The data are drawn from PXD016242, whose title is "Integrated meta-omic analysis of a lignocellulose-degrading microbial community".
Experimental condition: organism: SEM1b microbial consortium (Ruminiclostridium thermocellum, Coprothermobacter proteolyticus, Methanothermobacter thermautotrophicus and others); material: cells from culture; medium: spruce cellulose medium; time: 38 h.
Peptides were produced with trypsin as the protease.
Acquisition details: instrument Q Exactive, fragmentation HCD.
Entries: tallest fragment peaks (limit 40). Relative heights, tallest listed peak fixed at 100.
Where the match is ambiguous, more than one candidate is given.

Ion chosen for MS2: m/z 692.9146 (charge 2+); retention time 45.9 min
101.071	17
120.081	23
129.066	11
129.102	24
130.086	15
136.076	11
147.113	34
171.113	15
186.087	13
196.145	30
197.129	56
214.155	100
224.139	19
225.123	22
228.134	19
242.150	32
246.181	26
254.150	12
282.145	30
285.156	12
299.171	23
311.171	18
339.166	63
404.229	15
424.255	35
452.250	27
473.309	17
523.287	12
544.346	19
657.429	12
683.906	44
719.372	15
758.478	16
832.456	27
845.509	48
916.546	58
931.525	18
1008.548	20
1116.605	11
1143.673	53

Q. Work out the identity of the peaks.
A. 214.155 = a2 | 339.166 = b4-NH3 | 916.546 = y9 | 1143.673 = y12 | 845.509 = y8 | 683.906 = precursor-H2O^2+ | 147.113 = y1 | 242.150 = b2 | 282.145 = b3-NH3 | 452.250 = b5-NH3 | 246.181 = y2 | 129.102 = y1-H2O | 299.171 = b3 | 225.123 = b2-NH3 | 1008.548 = b11-H2O | 224.139 = b2-H2O | 228.134 = int(NI) | 544.346 = y5 | 473.309 = y4 | 101.071 = a1 | 758.478 = y7 | 171.113 = int(LG) | 130.086 = y1-NH3 | 186.087 = int(AN) | 523.287 = b6-NH3 | 657.429 = y6

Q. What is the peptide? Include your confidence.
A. QLGGLASTLANIVK
Reliability: very high, 99%

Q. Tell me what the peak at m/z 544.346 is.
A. Assignment for m/z 544.346: y5, i.e. the last 5 residues (ANIVK), charge 1+.

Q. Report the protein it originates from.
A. Pyrophosphate--fructose 6-phosphate 1-phosphotransferase (pfp, A3DCA6, Acetivibrio thermocellus), residues 273 to 286.

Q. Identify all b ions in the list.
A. b2 and b3.

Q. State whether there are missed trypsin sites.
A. There are none.